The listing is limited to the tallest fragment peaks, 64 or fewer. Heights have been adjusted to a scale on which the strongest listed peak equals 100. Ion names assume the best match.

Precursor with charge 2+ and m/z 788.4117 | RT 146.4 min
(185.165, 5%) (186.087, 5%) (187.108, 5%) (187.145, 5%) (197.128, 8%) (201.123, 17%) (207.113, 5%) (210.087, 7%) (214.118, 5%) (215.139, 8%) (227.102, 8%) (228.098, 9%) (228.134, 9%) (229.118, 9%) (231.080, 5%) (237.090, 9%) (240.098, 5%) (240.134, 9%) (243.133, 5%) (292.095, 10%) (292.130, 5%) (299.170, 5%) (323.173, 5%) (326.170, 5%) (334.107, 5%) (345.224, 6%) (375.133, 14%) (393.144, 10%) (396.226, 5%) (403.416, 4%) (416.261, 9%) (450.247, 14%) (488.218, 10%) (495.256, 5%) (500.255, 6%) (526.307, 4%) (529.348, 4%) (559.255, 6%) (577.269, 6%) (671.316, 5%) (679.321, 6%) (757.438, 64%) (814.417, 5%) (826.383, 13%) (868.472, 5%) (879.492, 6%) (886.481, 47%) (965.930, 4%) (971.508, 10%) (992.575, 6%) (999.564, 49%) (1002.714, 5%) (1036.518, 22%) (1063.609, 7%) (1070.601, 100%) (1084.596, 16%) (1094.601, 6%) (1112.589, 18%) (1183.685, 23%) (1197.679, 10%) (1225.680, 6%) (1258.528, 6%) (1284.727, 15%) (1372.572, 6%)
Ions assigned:
TL-CO internal	187.15
TL-H2O internal	197.13
TL internal	215.14
EP internal	227.10
b3-CH4SO+	228.10
IE internal	243.13
b3+	292.10
y3+	345.22
b4-H2O+	375.13
b4+	393.14
y4+	416.26
b5-H2O+	488.22
PMIAL internal	526.31
y5+	529.35
b6-H2O+	559.26
b6+	577.27
y7+	757.44
y8-H2O+	868.47
y8+	886.48
y9+	999.56
y10+	1070.60
y11+	1183.69
y12+	1284.73
Rank 1: SGM(+15.99)TLAIEPMIALGR (near certain)
Mods: oxidation on M3; Chemical formula: C67H118N18O21S2; Intensity explained: 58%; Bond coverage: 9 of 14; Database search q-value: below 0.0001; Protein match: Methionine aminopeptidase (map, Q8KAJ2); Location: 203-217; Measured neutral mass: 1574.809 Da

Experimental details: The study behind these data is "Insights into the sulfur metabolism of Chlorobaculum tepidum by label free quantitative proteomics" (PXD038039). The sample comes from Chlorobaculum tepidum TLS. Sample conditions: material: whole cell lysate; time: 20 hours post incubation. Enzyme used for proteolysis: trypsin. Peptides were fragmented with HCD.